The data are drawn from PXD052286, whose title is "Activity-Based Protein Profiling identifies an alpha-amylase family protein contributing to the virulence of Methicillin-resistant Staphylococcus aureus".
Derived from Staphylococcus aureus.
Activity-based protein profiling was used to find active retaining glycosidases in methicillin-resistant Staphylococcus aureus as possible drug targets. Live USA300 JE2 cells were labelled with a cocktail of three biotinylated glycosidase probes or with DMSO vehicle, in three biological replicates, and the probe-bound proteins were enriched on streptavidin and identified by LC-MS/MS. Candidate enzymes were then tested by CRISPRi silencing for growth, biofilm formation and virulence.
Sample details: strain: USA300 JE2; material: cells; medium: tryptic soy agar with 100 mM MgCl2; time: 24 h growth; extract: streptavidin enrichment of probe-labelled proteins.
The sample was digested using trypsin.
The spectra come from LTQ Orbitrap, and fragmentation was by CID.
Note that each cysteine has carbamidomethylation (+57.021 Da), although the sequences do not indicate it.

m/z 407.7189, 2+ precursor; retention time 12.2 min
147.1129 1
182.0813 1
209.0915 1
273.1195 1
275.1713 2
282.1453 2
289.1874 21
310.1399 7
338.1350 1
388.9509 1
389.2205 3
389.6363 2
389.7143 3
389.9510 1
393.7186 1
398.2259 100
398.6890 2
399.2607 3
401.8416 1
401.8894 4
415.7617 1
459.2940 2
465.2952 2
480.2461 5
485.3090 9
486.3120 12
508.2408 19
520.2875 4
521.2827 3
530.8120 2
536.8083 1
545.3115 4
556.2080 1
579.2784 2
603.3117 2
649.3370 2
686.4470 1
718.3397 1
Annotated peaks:
- y1 +K, 147.1129
- y3 +AA, 289.1874
- y5 +GI, 459.2940
- b2-H2O, 209.0915
- b3-H2O, 338.1350
- b5-H2O, 508.2408
- b6-H2O, 579.2784
Call: EPEGIAAK
Conf.: strong
PTMs: none | Precursor mass error: +0.0 ppm | Explained intensity: 21% | Bonds covered: 3 of 7 | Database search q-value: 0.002 | Organism: Staphylococcus aureus | Precursor neutral mass: 813.423 Da